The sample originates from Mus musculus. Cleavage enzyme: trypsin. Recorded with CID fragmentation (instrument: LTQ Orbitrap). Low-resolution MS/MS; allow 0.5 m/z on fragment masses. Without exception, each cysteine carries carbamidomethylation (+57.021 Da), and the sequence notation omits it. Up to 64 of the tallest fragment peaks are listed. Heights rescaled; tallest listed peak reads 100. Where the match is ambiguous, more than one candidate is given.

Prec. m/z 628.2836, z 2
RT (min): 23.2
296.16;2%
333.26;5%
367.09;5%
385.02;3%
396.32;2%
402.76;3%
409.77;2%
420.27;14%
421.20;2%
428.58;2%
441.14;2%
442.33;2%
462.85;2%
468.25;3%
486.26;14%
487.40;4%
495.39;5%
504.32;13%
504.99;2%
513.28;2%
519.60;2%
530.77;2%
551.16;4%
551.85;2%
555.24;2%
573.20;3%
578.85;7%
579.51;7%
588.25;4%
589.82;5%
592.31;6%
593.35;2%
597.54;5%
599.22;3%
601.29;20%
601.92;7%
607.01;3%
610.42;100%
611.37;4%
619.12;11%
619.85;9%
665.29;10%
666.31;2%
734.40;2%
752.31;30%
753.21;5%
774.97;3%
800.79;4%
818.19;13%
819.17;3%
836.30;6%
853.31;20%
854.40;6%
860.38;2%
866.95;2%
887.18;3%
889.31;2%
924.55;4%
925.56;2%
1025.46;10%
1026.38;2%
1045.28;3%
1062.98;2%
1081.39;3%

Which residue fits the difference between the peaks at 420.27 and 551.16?
A difference of 130.89 is observed; it matches methionine (M), residue mass 131.04.

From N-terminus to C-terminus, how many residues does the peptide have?
Residue count: 12.

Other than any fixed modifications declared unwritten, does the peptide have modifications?
No.

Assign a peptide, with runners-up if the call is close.
ETTATSNMSGTR (very strong)

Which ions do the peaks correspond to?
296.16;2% ?
333.26;5% ?
367.09;5% ?
385.02;3% b(4)-H2O
396.32;2% ?
402.76;3% ?
409.77;2% ?
420.27;14% y(4)
421.20;2% y(4) isotope
428.58;2% ?
441.14;2% ?
442.33;2% ?
462.85;2% ?
468.25;3% ?
486.26;14% b(5)-H2O
487.40;4% b(5)-H2O isotope
495.39;5% ?
504.32;13% b(5)
504.99;2% ?
513.28;2% ?
519.60;2% ?
530.77;2% ?
551.16;4% y(5)
551.85;2% ?
555.24;2% ?
573.20;3% b(6)-H2O
578.85;7% ?
579.51;7% ?
588.25;4% ?
589.82;5% ?
592.31;6% ?
593.35;2% ?
597.54;5% ?
599.22;3% ?
601.29;20% ?
601.92;7% ?
607.01;3% ?
610.42;100% ?
611.37;4% ?
619.12;11% precursor-H2O++
619.85;9% ?
665.29;10% y(6)
666.31;2% y(6) isotope
734.40;2% ?
752.31;30% y(7)
753.21;5% y(7) isotope
774.97;3% ?
800.79;4% ?
818.19;13% b(8)-H2O
819.17;3% ?
836.30;6% ?
853.31;20% y(8)
854.40;6% y(8) isotope
860.38;2% ?
866.95;2% ?
887.18;3% ?
889.31;2% ?
924.55;4% y(9)
925.56;2% y(9) isotope
1025.46;10% y(10)
1026.38;2% y(10) isotope
1045.28;3% ?
1062.98;2% ?
1081.39;3% b(11)

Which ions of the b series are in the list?
b5 and b11.

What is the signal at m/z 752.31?
Assignment for m/z 752.31: y(7), i.e. the last 7 residues (SNMSGTR), charge 1+.

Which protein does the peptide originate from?
Testis-expressed protein 101 (Tex101, Q9JMI7), residues 128 to 139.

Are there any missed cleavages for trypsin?
None were missed.